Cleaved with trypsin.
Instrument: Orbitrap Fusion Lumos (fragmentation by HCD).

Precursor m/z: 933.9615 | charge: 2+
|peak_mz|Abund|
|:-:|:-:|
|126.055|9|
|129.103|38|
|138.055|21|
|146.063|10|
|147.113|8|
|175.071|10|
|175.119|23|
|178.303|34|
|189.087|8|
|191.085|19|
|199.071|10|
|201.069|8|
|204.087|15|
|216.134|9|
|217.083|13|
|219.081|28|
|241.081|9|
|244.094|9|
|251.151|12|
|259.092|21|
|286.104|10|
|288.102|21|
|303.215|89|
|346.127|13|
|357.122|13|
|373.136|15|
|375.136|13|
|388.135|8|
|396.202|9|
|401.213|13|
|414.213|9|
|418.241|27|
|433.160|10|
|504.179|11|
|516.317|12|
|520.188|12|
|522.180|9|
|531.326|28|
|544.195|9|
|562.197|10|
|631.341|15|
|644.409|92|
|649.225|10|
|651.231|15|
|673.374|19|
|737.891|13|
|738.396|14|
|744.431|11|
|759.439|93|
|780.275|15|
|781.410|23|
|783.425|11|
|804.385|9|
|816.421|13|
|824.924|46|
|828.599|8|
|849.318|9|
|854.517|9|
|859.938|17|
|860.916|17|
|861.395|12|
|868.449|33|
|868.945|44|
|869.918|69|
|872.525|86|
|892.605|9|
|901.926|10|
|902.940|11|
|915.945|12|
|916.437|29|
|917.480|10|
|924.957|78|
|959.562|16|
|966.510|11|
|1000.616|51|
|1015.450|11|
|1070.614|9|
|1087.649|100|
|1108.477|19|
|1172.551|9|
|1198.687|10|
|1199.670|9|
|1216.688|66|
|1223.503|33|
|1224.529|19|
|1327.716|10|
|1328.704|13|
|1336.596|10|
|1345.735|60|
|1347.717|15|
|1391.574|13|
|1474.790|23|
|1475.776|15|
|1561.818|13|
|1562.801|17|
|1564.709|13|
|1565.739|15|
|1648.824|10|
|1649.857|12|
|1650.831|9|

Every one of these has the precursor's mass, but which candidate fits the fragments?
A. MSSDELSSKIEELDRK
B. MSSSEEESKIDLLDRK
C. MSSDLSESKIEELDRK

Answer: B
The b and y ions that match come to 13 for A, 28 for B and 13 for C.

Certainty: almost certain, 99%
Assigned peaks: 1087.649 is y9, 759.439 is y6, 644.409 is y5, 303.215 is y2, 872.525 is y7, 924.957 is precursor-H2O^2+, 1216.688 is y10, 1345.735 is y11, 1000.616 is y8, 824.924 is y14^2+, 868.945 is y15^2+ 13C, 129.103 is y1-H2O, 1223.503 is b11, 868.449 is y15^2+, 219.081 is b2, 531.326 is y4, 418.241 is y3, 781.410 is y13^2+, 1474.790 is y12, 259.092 is internal-EE, 288.102 is b3-H2O, 673.374 is y11^2+, 191.085 is a2, 1108.477 is b10, 860.916 is b15^2+, 859.938 is y15-NH3^2+, 780.275 is b7, 651.231 is b6, 738.396 is y12^2+ 13C, 737.891 is y12^2+, 816.421 is y14-NH3^2+, 217.083 is internal-SE, 1561.818 is y13, 375.136 is b4-H2O, 401.213 is y3-NH3, 346.127 is internal-SEE, 1328.704 is y11-NH3, 1564.709 is b14, 504.179 is b5-H2O, 1336.596 is b12, 175.071 is internal-SS, 199.071 is internal-SE-H2O, 1648.824 is y14, 433.160 is internal-SSEE, 1198.687 is y10-H2O, 1327.716 is y11-H2O, 216.134 is internal-SK, 1199.670 is y10-NH3, 522.180 is b5, 854.517 is y7-H2O, 241.081 is internal-EE-H2O, 1070.614 is y9-NH3, 388.135 is internal-EEE, 147.113 is y1, 189.087 is internal-SE-CO, 201.069 is b2-H2O